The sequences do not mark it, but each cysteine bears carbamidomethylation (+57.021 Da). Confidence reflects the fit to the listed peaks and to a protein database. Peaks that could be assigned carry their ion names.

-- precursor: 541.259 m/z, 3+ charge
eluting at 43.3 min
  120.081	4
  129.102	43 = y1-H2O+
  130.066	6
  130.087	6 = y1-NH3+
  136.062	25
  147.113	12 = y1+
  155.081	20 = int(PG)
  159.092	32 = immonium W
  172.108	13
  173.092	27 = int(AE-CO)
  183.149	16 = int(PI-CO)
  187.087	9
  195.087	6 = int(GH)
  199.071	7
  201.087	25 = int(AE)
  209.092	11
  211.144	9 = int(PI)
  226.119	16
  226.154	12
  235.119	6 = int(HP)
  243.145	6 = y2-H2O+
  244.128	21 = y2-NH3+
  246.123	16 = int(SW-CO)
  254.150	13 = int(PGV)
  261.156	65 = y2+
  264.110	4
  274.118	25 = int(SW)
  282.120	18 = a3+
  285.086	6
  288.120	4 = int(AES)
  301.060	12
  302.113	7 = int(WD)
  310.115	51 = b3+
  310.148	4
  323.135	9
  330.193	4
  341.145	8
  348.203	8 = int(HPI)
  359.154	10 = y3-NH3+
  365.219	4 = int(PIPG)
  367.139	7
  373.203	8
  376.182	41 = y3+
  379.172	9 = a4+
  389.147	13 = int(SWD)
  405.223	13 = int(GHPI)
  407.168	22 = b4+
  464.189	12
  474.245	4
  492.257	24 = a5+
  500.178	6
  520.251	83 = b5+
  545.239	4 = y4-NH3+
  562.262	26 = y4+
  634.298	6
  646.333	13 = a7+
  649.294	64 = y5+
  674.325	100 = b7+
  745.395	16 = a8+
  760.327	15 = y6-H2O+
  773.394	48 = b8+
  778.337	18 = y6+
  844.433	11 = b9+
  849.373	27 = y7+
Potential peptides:
1. DGHPIPGVAESWDNK, probability 0.99
PTMs: none
Elemental formula: C71H104N20O24
Share of listed intensity explained: 84%
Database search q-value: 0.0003

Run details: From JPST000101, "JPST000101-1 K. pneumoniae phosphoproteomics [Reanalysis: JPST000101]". Derived from Klebsiella pneumoniae. Experimental condition: extract: phosphopeptide enrichment. Proteins were proteolysed with trypsin. The mass spectrometer used for acquisition was TripleTOF 5600.